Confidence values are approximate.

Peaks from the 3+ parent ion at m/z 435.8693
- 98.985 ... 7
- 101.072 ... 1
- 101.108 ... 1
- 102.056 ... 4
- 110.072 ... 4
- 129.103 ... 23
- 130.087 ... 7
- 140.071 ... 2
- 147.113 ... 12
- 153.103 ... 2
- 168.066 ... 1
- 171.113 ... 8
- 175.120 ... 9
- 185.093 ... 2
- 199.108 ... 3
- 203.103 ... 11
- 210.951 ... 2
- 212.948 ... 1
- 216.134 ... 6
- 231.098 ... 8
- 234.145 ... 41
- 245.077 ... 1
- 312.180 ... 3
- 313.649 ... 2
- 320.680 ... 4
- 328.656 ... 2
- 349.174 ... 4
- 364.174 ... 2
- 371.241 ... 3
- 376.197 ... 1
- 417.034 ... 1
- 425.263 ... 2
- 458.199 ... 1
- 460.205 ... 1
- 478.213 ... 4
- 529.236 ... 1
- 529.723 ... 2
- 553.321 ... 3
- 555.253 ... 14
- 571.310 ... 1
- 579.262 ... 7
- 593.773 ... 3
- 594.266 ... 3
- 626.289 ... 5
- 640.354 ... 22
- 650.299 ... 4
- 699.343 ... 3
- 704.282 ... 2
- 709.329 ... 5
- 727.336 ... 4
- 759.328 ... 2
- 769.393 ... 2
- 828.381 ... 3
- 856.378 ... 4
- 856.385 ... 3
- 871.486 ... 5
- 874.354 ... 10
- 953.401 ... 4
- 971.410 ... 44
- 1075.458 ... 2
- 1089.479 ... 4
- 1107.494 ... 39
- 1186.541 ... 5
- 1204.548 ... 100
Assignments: 147.113: y1 | 234.145: y2 | 349.174: y3 | 478.213: y4 | 579.262: y5 | 650.299: y6 | 1107.494: y10 | 1204.548: y11 | 199.108: b2 | 328.656: b6++ | 727.336: b7 | 364.174: b7++ | 828.381: b8 | 129.103: y1-H2O | 130.087: y1-NH3 | 216.134: y2-H2O | 460.205: y4-H2O | 231.098: y4-NH3++ | 1089.479: y10-H2O | 1186.541: y11-H2O | 593.773: y11-H2O++ | 594.266: y11-NH3++ | 709.329: b7-H2O | 171.113: a2 | 699.343: a7 | 245.077: ED internal | 458.199: GRED internal | 555.253: PGRED internal | 626.289: PGREDA internal | 101.108: imm(K) | 102.056: imm(E)
Top hit: TPGREDATEDSK (confident)
Mods: none | Precursor mass error: +1.2 ppm | Cleavages seen: 8 of 11 | Neutral mass: 1304.586 Da | Residues the ladder does not order: G3-D6

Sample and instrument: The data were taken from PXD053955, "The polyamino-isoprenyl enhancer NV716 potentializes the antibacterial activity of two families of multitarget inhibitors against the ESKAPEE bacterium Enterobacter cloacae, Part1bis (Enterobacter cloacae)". The sample analysed here came from Enterobacter cloacae. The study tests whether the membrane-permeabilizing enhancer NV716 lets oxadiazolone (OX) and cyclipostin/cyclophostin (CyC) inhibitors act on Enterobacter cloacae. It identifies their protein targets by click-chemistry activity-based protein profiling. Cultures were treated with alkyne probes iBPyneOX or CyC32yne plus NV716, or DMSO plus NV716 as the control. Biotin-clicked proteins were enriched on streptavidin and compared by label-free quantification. Protein cleavage by trypsin. Tandem mass spectra were obtained on Q Exactive Plus. Peaks come from MaxQuant's processed lists, in which most multiply charged fragments are given as 1+.